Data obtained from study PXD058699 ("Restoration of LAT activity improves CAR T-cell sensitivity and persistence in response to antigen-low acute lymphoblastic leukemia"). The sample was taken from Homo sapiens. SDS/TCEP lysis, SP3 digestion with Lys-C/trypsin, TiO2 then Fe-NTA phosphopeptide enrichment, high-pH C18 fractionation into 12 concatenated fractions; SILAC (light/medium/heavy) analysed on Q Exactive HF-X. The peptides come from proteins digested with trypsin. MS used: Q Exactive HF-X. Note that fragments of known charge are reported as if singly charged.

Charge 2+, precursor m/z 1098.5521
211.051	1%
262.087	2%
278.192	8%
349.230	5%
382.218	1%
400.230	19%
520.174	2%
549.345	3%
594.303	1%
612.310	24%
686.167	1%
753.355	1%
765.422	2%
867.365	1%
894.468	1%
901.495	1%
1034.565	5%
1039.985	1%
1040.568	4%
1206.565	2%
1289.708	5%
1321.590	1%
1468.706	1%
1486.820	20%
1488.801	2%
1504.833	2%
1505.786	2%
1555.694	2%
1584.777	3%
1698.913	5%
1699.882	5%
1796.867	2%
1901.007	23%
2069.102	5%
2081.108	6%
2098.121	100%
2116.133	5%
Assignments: y3-H2O = 382.218, y3 = 400.230, y5-H2O = 594.303, y5 = 612.310, b9-H3PO4 = 901.495, b14-H3PO4 = 1486.820, b14 = 1584.777, b16-H3PO4 = 1698.913, b16 = 1796.867, y17 = 1901.007
Possible sequences:
1. KS(+79.97)PRPAGPQLFLPDPDPQR (confidence 60%)
Precursor neutral mass: 2195.090 Da